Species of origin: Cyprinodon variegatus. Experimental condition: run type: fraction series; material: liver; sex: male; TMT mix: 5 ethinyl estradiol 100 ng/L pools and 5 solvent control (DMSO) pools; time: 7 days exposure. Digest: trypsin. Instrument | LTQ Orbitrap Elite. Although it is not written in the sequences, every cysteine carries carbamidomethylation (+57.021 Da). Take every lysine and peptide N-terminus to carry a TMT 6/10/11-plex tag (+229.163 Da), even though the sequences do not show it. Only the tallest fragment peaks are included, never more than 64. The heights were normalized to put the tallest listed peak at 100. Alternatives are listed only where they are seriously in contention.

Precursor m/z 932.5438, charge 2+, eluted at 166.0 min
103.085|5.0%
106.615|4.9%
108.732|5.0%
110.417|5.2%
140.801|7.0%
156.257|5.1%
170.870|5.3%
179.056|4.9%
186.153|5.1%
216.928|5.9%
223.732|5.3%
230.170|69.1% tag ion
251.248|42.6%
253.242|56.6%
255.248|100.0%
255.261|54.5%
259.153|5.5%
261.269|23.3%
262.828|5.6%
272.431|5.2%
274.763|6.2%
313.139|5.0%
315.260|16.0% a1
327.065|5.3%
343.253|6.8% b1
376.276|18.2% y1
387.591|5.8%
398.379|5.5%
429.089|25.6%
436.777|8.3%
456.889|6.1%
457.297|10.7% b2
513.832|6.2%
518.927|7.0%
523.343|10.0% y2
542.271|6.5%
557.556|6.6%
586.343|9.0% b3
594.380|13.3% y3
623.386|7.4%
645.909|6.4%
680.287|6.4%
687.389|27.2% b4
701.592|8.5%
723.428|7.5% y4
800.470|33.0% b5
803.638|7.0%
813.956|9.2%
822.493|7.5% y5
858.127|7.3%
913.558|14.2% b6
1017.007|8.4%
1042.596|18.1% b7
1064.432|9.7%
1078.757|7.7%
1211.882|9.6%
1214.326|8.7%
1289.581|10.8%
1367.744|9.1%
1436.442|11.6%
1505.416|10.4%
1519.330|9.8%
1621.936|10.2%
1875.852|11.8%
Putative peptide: LNETLLEVEAFK - 99%
Error: -1.5 ppm; Intensity explained: 30%; Cleavages seen: 11 of 11; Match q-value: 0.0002; Protein: Maleylacetoacetate isomerase (A0A3Q2EJS9); Residues: 189-200; Species: Cyprinodon variegatus; Residues whose order the peaks leave open: none